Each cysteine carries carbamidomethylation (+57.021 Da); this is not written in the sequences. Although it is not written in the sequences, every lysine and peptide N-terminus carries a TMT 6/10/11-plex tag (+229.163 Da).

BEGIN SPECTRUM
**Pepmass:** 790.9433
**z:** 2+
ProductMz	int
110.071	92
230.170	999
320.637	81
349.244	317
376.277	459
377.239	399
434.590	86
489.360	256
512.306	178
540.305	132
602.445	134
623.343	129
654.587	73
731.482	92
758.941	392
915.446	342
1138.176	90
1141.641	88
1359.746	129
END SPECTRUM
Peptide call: FYM(ox)YELLK
Match confidence: weak, 50%
Could also be: FYM(ox)YEILK (weak, 50%)
Measured neutral mass: 1579.872 Da
Peak assignments (best match):
230.170  tag ion
376.277  y1
377.239  b1
758.941  precursor-CH4SO(2+)
915.446  b5-CH4SO
349.244  a1
489.360  y2
512.306  a2
602.445  y3
540.305  b2
623.343  b3-CH4SO
731.482  y4

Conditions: Species: Homo sapiens. Experimental condition: material: lysate mix of HEK293, K-562, HepG2 cells and placenta; method: kinobeads pull-down, TMT labelled. The peptides come from proteins digested with trypsin.